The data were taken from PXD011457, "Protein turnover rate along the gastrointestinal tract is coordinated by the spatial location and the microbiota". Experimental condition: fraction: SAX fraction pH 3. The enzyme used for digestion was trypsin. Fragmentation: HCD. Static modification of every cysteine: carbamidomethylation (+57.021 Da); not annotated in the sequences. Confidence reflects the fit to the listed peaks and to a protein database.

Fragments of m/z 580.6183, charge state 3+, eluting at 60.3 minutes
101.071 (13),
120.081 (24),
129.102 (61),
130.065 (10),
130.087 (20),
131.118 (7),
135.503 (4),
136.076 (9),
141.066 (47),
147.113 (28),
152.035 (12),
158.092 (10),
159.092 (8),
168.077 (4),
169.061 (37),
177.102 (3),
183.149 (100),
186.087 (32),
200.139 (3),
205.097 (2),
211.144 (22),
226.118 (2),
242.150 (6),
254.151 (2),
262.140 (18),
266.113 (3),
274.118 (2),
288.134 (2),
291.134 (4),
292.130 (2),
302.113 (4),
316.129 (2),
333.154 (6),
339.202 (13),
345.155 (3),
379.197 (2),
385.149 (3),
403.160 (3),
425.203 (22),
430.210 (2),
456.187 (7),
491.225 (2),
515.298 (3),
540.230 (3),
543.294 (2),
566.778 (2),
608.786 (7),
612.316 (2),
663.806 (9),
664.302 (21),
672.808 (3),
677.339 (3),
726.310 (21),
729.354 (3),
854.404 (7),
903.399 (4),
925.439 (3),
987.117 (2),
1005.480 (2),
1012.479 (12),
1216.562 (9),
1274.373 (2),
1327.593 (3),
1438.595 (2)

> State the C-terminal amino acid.
K, that is, lysine.

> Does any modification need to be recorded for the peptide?
No, none.

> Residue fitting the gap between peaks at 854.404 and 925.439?
The gap comes to 71.035. The residue that fits is alanine (A), residue mass 71.037.

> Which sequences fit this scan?
ANPIQGFSAKWDYDK [0.99]

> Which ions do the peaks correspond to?
147.113 y1; 262.140 y2; 425.203 y3; 540.230 y4; 726.310 y5; 854.404 y6; 925.439 y7; 1012.479 y8; 1216.562 y10; 608.786 y10^2; 672.808 y11^2; 729.354 y12^2; 186.087 b2; 129.102 y1-18; 130.087 y1-17; 1327.593 y11-17; 663.806 y11-18^2; 664.302 y11-17^2; 168.077 b2-18; 169.061 b2-17; 266.113 b3-17; 379.197 b4-17; 158.092 a2; 177.102 int GF-28; 183.149 int PI-28; 200.139 int AK; 205.097 int GF; 211.144 int PI; 242.150 int IQ; 274.118 int WD-28; 292.130 int GFS; 302.113 int WD; 333.154 int QGF; 339.202 int PIQ; 430.210 int KWD; 543.294 int PIQGF; 101.071 Imm-Q; 120.081 Imm-F; 136.076 Imm-Y; 159.092 Imm-W

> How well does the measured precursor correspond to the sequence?
The calculated value is m/z 580.6178, and the resulting error is +0.9 ppm.

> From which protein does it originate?
Cytochrome c oxidase subunit 4 isoform 1, mitochondrial (Cox4i1, P19783), residues 150 to 164.